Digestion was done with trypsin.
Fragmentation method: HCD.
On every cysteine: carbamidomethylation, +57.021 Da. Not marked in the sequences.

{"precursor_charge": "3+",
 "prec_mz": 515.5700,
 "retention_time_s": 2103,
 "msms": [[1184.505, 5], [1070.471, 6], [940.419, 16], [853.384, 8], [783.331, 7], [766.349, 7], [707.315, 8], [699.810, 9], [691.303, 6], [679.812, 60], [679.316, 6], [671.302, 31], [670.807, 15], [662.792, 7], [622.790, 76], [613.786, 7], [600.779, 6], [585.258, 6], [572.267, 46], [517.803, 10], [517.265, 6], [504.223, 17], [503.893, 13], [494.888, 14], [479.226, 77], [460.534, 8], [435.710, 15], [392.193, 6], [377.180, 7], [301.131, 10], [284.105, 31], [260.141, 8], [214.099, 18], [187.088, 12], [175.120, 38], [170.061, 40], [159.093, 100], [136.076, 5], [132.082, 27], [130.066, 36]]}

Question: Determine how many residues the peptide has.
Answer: Length: 12 residues.

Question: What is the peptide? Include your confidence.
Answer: WNTWSSSYRSDR
Assignment confidence: 0.99
Close rivals: n/a

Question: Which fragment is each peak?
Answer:
  136.076 imm(Y)
  159.093 imm(W)
  175.120 y1
  284.105 b2-NH3
  301.131 b2
  377.180 y3
  392.193 y6++
  435.710 y7++
  479.226 y8++
  572.267 y9++
  613.786 y10-H2O++
  622.790 y10++
  670.807 y11-H2O++
  671.302 y11-NH3++
  679.316 y5-NH3
  679.812 y11++
  766.349 y6-NH3
  853.384 y7-NH3
  940.419 y8-NH3